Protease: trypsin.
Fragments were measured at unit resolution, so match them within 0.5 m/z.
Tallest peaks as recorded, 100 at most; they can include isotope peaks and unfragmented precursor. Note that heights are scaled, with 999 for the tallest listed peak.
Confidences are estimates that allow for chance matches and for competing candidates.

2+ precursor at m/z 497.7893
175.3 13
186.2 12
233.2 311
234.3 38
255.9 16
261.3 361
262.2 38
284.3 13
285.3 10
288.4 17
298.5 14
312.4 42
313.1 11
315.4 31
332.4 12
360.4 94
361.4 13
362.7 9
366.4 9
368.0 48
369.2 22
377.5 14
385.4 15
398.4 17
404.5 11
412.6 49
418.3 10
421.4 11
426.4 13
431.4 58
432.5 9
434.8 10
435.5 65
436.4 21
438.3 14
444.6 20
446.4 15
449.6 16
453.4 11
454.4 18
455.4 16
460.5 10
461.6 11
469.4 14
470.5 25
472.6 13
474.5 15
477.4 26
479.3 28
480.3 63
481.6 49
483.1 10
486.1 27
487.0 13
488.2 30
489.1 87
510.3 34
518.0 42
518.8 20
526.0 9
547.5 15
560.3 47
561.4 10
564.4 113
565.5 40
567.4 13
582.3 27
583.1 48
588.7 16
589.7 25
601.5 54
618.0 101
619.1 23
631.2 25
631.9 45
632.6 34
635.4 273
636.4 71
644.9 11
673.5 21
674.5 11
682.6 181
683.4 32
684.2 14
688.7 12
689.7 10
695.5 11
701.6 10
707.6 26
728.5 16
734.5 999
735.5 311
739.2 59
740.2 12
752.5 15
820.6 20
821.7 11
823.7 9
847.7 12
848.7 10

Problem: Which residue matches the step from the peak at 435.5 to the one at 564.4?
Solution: Difference 128.9, in line with glutamate (E) (residue mass 129.0).

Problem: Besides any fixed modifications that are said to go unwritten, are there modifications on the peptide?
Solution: Nope.

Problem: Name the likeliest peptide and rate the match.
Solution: FIVAEFIR
Match confidence: 0.99

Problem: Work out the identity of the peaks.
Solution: [(233.2, "a2"), (261.3, "b2"), (360.4, "b3"), (361.4, "b3 isotope"), (431.4, "b4"), (432.5, "b4 isotope"), (435.5, "y3"), (436.4, "y3 isotope"), (489.1, "prec-H2O++"), (560.3, "b5"), (561.4, "b5 isotope"), (564.4, "y4"), (565.5, "y4 isotope"), (635.4, "y5"), (636.4, "y5 isotope"), (707.6, "b6"), (734.5, "y6"), (735.5, "y6 isotope"), (820.6, "b7"), (821.7, "b7 isotope")]

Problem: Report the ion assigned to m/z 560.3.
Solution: Identity of m/z 560.3: b5 - the first 5 residues (FIVAE), charge 1+.

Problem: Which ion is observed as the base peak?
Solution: The annotation at m/z 734.5 is y6, which stands for the last 6 residues (VAEFIR), charge 1+.

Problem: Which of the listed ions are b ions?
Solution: b2, b3, b4, b5, b6 and b7.